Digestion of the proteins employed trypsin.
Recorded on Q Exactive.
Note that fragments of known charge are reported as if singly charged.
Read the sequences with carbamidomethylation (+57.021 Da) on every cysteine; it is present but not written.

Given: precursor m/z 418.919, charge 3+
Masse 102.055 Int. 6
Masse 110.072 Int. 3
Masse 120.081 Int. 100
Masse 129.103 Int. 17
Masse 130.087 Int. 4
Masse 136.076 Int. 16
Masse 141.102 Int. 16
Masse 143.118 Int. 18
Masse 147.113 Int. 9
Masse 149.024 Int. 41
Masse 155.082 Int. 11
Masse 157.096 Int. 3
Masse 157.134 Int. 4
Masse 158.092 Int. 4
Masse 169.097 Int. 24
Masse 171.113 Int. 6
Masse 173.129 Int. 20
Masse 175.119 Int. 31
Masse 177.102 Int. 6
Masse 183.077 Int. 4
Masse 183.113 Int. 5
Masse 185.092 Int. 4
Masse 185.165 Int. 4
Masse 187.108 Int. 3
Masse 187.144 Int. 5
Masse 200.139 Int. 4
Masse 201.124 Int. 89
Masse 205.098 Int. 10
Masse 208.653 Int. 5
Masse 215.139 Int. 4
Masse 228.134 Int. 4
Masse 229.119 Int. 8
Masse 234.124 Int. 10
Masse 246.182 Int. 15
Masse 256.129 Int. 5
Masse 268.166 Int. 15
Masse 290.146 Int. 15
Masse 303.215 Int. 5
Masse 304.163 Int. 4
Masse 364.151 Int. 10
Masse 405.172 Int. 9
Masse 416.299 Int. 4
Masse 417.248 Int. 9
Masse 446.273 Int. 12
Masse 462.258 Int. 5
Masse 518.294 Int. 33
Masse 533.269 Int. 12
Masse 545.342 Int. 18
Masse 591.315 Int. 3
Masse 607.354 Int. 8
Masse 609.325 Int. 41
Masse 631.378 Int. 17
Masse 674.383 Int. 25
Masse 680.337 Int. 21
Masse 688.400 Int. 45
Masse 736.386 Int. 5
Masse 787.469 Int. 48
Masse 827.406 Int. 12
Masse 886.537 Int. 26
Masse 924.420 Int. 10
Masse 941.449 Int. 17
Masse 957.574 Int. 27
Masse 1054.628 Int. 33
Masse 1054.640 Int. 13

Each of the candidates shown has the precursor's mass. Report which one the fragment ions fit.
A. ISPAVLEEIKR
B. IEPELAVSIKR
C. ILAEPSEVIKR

Best fit: A
b and y ions that find a matching peak: 11 for A, 4 for B and 4 for C.

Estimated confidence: confident
Fragment annotation:
102.055 → E immonium
158.092 → y1-17
173.129 → a2
175.119 → y1
183.113 → b2-18
200.139 → y3-17^2+
201.124 → b2
208.653 → y3^2+
256.129 → SPA internal
268.166 → PAV internal
303.215 → y2
416.299 → y3
545.342 → y4
674.383 → y5
787.469 → y6
886.537 → y7
957.574 → y8
1054.628 → y9